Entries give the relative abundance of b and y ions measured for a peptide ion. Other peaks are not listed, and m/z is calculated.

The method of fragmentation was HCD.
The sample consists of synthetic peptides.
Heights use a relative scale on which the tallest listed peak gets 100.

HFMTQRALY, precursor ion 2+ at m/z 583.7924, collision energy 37
(882.450 100) y7
(1029.519 91) y8
(285.135 62) b2
(751.410 30) y6
(182.081 16) y1
(401.195 8) b6++
(493.255 7) b8++
(650.362 7) y5
(436.713 6) b7++
(522.303 6) y4
(416.175 4) b3
(985.504 4) b8
(295.165 2) y2
(801.382 2) b6
(645.281 1) b5
(872.420 1) b7

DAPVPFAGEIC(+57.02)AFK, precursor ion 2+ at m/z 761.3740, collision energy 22
(570.281 100) y10++
(1139.555 91) y10
(668.342 67) y12++
(383.193 56) b4
(284.124 55) b3
(824.397 8) y7
(698.351 5) b7
(895.434 5) y8
(1042.503 3) y9
(147.113 2) y1
(187.071 2) b2
(294.181 2) y2
(480.245 2) b5
(525.249 2) y4
(627.314 2) b6
(638.333 2) y5
(703.860 2) y13++
(1238.624 2) y11
(1335.677 2) y12

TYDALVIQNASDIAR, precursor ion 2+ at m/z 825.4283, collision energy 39
(380.145 100) b3
(359.240 65) y3
(175.119 56) y1
(987.522 52) y9
(265.118 33) b2
(451.182 31) b4
(874.438 31) y8
(1086.590 29) y10
(746.379 20) y7
(246.156 17) y2
(1089.557 15) b10
(632.336 13) y6
(564.266 12) b5
(561.299 10) y5
(474.267 4) y4
(1176.589 4) b11
(1199.674 4) y11

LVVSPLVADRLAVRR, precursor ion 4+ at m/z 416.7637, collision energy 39
(175.119 100) y1
(528.325 42) y9++
(584.867 35) y10++
(213.160 31) b2
(422.598 31) y11+++
(385.759 29) y6++
(478.791 16) y8++
(633.394 12) y11++
(676.910 8) y12++
(307.708 7) y5++
(451.609 6) y12+++
(614.410 4) y5
(352.553 2) y9+++
(443.272 2) y7++
(501.326 2) y4
(726.444 2) y13++

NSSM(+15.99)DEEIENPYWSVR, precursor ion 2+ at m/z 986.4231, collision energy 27
(807.415 100) y6
(1050.500 70) y8
(921.458 59) y7
(361.219 56) y3
(1163.584 40) y9
(1292.627 31) y10
(547.299 26) y4
(175.119 18) y1
(1536.697 16) y12
(809.262 15) b7
(1421.670 12) y11
(202.082 11) b2
(551.177 9) b5
(274.187 8) y2
(680.219 8) b6
(436.150 6) b4
(710.362 6) y5
(1165.431 5) b10
(289.114 3) b3
(1683.732 3) y13
(885.886 2) y14++
(1425.547 2) b12
(929.402 1) y15++
(1611.627 1) b13